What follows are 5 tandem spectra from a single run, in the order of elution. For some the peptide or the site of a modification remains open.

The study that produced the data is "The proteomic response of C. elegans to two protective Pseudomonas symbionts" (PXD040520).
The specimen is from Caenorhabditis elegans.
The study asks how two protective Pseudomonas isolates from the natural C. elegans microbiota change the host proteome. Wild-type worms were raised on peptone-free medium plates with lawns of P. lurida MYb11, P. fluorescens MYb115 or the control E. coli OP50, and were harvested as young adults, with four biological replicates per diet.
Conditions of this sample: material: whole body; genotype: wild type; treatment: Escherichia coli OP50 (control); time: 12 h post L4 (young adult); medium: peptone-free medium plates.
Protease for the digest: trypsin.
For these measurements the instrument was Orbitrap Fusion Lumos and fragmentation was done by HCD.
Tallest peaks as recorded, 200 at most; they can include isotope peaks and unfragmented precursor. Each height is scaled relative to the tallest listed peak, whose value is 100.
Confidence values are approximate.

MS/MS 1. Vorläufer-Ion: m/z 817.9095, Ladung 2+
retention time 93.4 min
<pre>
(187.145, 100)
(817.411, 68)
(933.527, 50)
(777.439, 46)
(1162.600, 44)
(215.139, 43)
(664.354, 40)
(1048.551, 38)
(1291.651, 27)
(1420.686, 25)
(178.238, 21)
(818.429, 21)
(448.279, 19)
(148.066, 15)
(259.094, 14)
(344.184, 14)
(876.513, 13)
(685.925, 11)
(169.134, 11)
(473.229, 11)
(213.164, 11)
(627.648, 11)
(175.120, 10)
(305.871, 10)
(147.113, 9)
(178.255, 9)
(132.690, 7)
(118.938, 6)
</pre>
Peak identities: 147.11 = y1 +K | 448.28 = y4 +STL | 664.35 = y6 +TD | 777.44 = y7 +L | 876.51 = y8 +V | 933.53 = y9 +G | 1048.55 = y10 +N[Deamidated] | 1162.60 = y11 +N | 1291.65 = y12 +E | 1420.69 = y13 +E | 215.14 = b2 +TL | 344.18 = b3 +E | 473.23 = b4 +E | 187.15 = a2 | 259.09 = int EE
Best match: TLEENN[Deamidated]GVLTDSTLK [very strong, 98%]
Mods: deamidation on N6
Theoretical neutral mass: 1633.8047 Da
Protein: Protein phosphatase ppm-1.A (ppm-1.A, Q19775)
Taxon: Caenorhabditis elegans
Residues the ladder does not order: T1-L2, T10-D11, S12-L14

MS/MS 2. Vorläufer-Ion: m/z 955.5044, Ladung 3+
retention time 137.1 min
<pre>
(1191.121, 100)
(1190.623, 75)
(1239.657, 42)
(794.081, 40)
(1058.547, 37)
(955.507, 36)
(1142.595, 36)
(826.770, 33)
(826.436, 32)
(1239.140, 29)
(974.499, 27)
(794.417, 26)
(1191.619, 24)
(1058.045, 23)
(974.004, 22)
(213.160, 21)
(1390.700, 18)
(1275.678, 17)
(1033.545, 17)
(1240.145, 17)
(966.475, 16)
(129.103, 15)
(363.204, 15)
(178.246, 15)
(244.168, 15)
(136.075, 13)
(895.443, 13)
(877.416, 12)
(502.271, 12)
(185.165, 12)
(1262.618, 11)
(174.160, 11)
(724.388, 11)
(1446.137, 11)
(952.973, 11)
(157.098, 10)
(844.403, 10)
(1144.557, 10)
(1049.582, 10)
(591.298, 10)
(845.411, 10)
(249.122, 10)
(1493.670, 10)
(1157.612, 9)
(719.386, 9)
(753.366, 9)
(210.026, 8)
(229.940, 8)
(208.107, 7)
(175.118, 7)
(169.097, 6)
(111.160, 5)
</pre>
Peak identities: 591.30 = y5 | 719.39 = y6 +K | 1033.55 = y9 +NSL | 1275.68 = y11 +EL | 1390.70 = y12 +D | 974.00 = y18^2 | 1058.05 = y20^2 +PA | 1190.62 = y23^2 +PPA | 1239.14 = y24^2 +P | 213.16 = b2 +VL | 129.10 = y1-H2O | 185.17 = a2 | 363.20 = int PPPA | 974.50 = y18^2+i | 1058.55 = y20^2+i | 1191.12 = y23^2+i | 1191.62 = y23^2+2i
Best match: VLSSPPPAPAPTSSAIDELNSLKDSLEK isolated at M+1 [strong, 90%]
Mods: none
Theoretical neutral mass: 2862.4862 Da
Protein: Mitochondrial import inner membrane translocase subunit TIM50 (scpl-4, Q22647)
Taxon: Caenorhabditis elegans
Residues the ladder does not order: V1-L2, P6-A8, P9-A10, P11-I16, E18-L19, N20-L22, D24-K28

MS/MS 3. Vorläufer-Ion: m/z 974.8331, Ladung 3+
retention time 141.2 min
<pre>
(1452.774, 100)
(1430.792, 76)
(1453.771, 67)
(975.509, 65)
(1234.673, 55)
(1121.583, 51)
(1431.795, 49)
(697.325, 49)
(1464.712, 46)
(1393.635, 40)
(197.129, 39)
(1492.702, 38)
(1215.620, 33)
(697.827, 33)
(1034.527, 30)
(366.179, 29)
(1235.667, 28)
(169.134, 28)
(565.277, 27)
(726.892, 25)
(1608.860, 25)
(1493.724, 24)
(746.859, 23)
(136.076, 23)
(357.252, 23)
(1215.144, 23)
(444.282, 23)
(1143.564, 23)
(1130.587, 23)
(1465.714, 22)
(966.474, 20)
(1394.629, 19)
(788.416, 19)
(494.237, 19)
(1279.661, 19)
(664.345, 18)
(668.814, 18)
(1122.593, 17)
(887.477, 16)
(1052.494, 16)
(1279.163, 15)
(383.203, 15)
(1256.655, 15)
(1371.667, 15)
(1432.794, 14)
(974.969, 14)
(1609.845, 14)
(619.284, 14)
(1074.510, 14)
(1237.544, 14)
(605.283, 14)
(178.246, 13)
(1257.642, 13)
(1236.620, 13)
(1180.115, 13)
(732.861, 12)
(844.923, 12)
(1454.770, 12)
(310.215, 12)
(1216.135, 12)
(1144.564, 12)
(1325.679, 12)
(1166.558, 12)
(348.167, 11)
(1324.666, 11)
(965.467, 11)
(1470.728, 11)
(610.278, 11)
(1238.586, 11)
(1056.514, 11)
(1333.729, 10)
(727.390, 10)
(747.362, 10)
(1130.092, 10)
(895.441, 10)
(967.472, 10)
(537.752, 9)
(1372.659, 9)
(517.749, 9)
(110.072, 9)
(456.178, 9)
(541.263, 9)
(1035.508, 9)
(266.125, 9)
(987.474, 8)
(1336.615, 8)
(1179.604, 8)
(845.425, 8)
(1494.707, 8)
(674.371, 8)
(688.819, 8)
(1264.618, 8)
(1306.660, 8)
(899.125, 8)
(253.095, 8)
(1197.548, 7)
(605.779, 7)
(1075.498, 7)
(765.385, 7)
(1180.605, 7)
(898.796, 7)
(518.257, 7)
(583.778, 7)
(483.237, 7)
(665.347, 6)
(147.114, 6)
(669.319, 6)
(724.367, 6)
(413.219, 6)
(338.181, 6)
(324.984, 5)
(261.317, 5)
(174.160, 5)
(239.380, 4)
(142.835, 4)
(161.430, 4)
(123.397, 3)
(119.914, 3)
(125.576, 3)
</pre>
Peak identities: -
Best match: no peptide assigned

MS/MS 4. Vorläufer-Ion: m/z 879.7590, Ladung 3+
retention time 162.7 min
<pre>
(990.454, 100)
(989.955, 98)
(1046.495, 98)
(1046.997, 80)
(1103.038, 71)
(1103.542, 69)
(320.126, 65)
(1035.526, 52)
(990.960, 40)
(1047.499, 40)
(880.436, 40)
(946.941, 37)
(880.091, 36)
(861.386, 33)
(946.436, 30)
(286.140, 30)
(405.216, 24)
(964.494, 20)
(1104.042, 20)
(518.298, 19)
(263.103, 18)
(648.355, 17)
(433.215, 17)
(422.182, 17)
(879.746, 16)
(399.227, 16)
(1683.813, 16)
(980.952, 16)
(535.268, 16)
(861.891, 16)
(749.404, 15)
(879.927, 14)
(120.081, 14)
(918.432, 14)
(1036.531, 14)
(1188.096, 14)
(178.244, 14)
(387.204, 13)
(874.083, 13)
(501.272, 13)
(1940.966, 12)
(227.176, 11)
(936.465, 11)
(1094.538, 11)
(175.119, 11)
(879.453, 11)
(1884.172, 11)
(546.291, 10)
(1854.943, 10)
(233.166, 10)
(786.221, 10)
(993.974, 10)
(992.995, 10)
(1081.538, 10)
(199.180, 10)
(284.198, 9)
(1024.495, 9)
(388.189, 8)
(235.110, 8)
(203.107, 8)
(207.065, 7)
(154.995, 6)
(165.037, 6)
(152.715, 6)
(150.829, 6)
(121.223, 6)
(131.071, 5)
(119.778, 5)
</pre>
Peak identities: 175.12 = y1 +R | 422.18 = y3 +SC[Carbamidomethyl] | 535.27 = y4 +I | 648.36 = y5 +L | 749.40 = y6 +T | 964.49 = y8 +SQ | 1035.53 = y9 +A | 861.39 = y15^2 | 946.44 = y17^2 +GL | 989.96 = y18^2 +S | 1046.50 = y19^2 +L | 1103.04 = y20^2 +L | 1188.10 = y22^2 +GL | 263.10 = b2 +FD | 320.13 = b3 +G | 433.22 = b4 +L | 546.29 = b5 +L | 980.95 = y18-H2O^2 | 1094.54 = y20-NH3^2 | 235.11 = a2 | 405.22 = a4 | 518.30 = a5 | 874.08 = precursor-NH3^3 | 199.18 = int LL-CO | 227.18 = int LL | 284.20 = int GLL | 286.14 = int DGL | 399.23 = int DGLL | 120.08 = imm F | 861.89 = y15^2+i | 946.94 = y17^2+i | 990.45 = y18^2+i | 990.96 = y18^2+2i | 1036.53 = y9+i | 1047.00 = y19^2+i | 1047.50 = y19^2+2i | 1103.54 = y20^2+i | 1104.04 = y20^2+2i
Best match: FDGLLLSGLPTTFSDASQTLISC[Carbamidomethyl]R with a potassium ion in place of a proton (+37.956 Da) (unlocalised) [strong, 90%]

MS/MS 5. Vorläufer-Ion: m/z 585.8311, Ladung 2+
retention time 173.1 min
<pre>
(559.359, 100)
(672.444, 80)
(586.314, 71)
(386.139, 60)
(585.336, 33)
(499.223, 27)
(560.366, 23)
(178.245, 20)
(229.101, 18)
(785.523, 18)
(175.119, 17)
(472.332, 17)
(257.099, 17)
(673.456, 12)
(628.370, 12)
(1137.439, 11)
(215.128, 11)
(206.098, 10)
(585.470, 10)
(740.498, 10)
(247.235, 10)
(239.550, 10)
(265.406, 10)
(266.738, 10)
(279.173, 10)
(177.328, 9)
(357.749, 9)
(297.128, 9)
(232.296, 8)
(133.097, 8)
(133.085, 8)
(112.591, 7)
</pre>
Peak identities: 175.12 = y1 +R | 472.33 = y4 +ALI | 559.36 = y5 +S | 672.44 = y6 +L | 785.52 = y7 +L | 257.10 = b2 +C[Pyro-carbamidomethyl]I | 386.14 = b3 +E | 499.22 = b4 +L | 229.10 = a2 | 560.37 = y5+i
Best match: C[Pyro-carbamidomethyl]IELLSALIR [moderate, 75%]